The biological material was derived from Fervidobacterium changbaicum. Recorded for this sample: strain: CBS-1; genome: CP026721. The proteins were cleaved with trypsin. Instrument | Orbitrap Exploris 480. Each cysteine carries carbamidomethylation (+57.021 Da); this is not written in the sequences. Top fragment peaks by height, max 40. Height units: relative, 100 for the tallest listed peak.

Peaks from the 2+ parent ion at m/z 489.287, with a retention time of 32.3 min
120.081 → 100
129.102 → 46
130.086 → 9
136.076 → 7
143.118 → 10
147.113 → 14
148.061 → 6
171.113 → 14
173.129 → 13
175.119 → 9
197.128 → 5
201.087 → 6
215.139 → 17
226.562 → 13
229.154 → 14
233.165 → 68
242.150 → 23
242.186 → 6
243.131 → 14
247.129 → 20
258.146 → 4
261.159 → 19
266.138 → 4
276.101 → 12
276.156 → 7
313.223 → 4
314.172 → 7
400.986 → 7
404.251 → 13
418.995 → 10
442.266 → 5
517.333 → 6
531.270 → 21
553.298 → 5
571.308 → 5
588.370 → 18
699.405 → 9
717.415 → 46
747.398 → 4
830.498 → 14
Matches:
  FLEAIKEK [almost certain]
Calculated monoisotopic mass: 976.5593 Da | Matched intensity: 63% | Cleavages seen: 7 of 7 | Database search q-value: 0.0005 | From protein: Diguanylate cyclase (CBS1_03215, A0ABX5QQU9) | Position in protein: 622-629 | Order taken from the database: none
Interpreted peaks:
imm F	120.081
y1-H2O	129.102
y1-NH3	130.086
y1	147.113
int EA	201.087
a2	233.165
int IK	242.186
y2-H2O	258.146
b2	261.159
y2	276.156
int AIK	313.223
int LEA	314.172
y3	404.251
int EAIK	442.266
y4	517.333
y5	588.370
y6-H2O	699.405
y6	717.415
y7	830.498